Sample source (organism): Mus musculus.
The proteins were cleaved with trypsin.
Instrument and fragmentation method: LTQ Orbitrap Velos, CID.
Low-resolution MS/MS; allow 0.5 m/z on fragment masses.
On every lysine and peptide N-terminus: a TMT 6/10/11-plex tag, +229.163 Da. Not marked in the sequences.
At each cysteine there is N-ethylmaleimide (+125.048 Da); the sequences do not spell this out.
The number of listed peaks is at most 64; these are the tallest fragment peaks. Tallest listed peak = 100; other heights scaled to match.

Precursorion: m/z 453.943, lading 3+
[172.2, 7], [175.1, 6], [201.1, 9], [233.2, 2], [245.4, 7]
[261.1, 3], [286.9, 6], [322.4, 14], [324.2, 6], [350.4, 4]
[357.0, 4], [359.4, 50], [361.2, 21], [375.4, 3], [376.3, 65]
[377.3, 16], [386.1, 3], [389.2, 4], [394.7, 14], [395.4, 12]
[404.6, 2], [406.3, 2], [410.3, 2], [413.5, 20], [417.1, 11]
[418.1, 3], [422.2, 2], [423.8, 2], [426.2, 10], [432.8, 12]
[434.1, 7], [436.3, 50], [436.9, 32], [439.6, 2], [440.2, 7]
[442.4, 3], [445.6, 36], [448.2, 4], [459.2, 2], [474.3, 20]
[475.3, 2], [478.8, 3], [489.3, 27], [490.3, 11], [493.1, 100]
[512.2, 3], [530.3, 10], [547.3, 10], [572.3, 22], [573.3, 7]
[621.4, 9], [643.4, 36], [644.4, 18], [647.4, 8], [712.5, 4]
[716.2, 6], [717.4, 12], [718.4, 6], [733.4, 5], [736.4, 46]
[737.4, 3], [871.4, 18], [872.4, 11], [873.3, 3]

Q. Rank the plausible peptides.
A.
#1 ASALACLK	confident, 99%

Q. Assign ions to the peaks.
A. 322.4: b_5^2, 359.4: y_3^2, 376.3: y_1, 377.3: y_1 isotope, 394.7: y_4^2, 436.3: b_6^2, 459.2: b_3, 489.3: y_2, 490.3: y_2 isotope, 493.1: b_7^2, 530.3: y_7^2, 572.3: b_4, 573.3: b_4 isotope, 643.4: b_5, 644.4: b_5 isotope, 717.4: y_3, 718.4: y_3 isotope, 871.4: b_6, 872.4: b_6 isotope

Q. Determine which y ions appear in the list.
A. y1, y2, y3, y4 and y7.

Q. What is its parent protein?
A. Dihydrolipoyllysine-residue acetyltransferase component of pyruvate dehydrogenase complex, mitochondrial (Dlat, Q8BMF4), residues 478 to 485.

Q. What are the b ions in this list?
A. b3, b4, b5, b6 and b7.